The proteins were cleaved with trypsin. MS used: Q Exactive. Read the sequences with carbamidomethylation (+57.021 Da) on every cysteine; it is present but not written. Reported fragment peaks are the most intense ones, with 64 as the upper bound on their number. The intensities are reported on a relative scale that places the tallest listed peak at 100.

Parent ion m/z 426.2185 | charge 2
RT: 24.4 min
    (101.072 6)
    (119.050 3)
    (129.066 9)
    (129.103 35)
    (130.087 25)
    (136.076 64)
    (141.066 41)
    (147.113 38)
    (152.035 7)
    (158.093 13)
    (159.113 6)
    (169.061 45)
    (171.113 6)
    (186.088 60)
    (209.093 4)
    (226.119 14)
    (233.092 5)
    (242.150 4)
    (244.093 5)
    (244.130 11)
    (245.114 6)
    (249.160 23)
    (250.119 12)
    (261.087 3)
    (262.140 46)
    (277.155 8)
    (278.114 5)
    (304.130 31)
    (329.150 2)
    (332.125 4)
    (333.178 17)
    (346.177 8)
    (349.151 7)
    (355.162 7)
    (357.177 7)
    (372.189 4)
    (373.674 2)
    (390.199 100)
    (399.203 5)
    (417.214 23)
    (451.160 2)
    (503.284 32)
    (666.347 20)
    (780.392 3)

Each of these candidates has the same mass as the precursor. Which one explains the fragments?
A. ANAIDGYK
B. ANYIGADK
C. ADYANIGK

B fits best. Matched b and y fragment ions: 4 for A, 9 for B and 2 for C.

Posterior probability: 0.99
Fragment assignments: y1 at 147.11, y2 at 262.14, y3 at 333.18, y4 at 390.20, y5 at 503.28, y6 at 666.35, y7 at 780.39, b2 at 186.09, b3 at 349.15, y1-H2O at 129.10, y1-NH3 at 130.09, y2-H2O at 244.13, y2-NH3 at 245.11, y4-H2O at 372.19, b2-NH3 at 169.06, b3-NH3 at 332.13, a2 at 158.09, prec-H2O²⁺ at 417.21, internal-GA-CO at 101.07, internal-GA at 129.07, internal-IG at 171.11, internal-IGA at 242.15, internal-GAD at 244.09, internal-YI-CO at 249.16, internal-NY-CO at 250.12, internal-YI at 277.16, internal-NY at 278.11, internal-IGAD at 357.18, imm. Y at 136.08